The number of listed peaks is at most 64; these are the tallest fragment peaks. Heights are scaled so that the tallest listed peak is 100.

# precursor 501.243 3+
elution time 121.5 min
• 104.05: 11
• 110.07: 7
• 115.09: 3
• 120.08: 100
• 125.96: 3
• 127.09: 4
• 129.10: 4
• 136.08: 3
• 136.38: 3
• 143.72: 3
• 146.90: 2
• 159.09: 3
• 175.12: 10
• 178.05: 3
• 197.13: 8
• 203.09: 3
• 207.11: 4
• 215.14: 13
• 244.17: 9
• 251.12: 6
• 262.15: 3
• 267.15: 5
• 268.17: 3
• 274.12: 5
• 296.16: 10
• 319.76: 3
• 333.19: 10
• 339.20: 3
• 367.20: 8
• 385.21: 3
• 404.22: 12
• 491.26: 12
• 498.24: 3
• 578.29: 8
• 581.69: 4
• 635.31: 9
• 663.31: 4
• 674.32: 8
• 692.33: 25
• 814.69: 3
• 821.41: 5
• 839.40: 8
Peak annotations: 104.05 [immonium M], 120.08 [immonium F], 175.12 [y1], 203.09 [int(AM)], 215.14 [a2], 262.15 [y2], 274.12 [int(AAM)], 296.16 [b3-H2O], 333.19 [y3], 367.20 [b4-H2O], 385.21 [b4], 404.22 [y4], 491.26 [y5], 498.24 [b5-H2O], 578.29 [y6], 635.31 [y7], 663.31 [b6], 674.32 [y8-H2O], 692.33 [y8], 839.40 [y9]
What it could be:
1. ELAAMFFGGSSAASR (very strong)
PTMs: none; Formula: C65H100N18O21S; Calculated monoisotopic mass: 1500.7031 Da; Matched intensity: 74%; Bonds covered: 10 of 14; Source protein: Uncharacterized protein (LtaPh_3028900, A0A640KMF6); Taxon: Leishmania tarentolae; Precursor neutral mass: 1500.707 Da; Order not fixed by the main ion series: E1-A4, M5-F6

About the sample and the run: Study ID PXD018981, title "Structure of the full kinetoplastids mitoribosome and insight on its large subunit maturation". The study covers Leishmania tarentolae and Trypanosoma cruzi cruzi. Proteins were cut into peptides with trypsin. The spectra come from Q Exactive, and fragmentation was by HCD.